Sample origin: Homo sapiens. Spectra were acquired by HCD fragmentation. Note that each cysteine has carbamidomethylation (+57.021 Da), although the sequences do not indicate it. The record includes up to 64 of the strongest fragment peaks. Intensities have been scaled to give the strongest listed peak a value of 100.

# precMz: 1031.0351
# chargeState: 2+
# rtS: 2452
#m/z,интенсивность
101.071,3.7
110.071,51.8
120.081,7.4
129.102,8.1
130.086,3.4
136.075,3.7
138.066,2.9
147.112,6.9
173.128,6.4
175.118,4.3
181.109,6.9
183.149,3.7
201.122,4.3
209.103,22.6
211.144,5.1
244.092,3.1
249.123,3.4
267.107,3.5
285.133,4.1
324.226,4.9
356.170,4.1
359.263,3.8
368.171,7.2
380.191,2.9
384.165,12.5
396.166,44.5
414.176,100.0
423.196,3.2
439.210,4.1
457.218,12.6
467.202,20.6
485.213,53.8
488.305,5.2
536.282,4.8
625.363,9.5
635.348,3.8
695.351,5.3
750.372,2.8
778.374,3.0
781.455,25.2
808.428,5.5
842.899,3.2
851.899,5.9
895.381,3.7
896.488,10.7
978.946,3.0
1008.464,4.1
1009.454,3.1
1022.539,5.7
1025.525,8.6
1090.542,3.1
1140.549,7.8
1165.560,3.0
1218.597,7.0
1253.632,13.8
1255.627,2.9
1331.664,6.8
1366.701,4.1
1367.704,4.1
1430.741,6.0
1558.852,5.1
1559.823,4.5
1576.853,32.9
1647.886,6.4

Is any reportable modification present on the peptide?
Yes (deamidation on N11).

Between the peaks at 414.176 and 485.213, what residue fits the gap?
The match is alanine (A): gap 71.037, residue mass 71.037.

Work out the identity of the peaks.
y1 +K at 147.11; y3 +LV at 359.26; y4 +E at 488.31; y5 +H at 625.36; y7 +GV at 781.46; y8 +N[Deamidated] at 896.49; y9 +E at 1025.53; y10 +D at 1140.55; y11 +I at 1253.63; y12 +I at 1366.70; y14 +PL at 1576.85; y15 +A at 1647.89; b3 +EFH at 414.18; b4 +A at 485.21; b6 +PL at 695.35; b7 +I at 808.43; b15²⁺ at 851.90; y1-H2O at 129.10; y1-NH3 at 130.09; y14-H2O at 1558.85; y14-NH3 at 1559.82; b3-H2O at 396.17; b4-H2O at 467.20; b14-H2O²⁺ at 778.37; b15-H2O²⁺ at 842.90; a2 at 249.12; a4 at 457.22; internal HA-CO at 181.11; internal PL-CO at 183.15; internal HA at 209.10; internal PL at 211.14; internal HE at 267.11; internal FH at 285.13; internal PLI at 324.23; internal FHA at 356.17; internal HEL at 380.19; internal GVHE at 423.20; Imm-H at 110.07; Imm-F at 120.08; y12 isotope at 1367.70

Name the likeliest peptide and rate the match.
EFHAPLIIDEN[Deamidated]GVHELVK - high, 99%

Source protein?
UDP-N-acetylhexosamine pyrophosphorylase (UAP1, Q16222), residues 502 to 519.

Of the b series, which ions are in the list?
b3, b4, b6, b7 and b15.

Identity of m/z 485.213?
Identity of m/z 485.213: b4 - the first 4 residues (EFHA), charge 1+.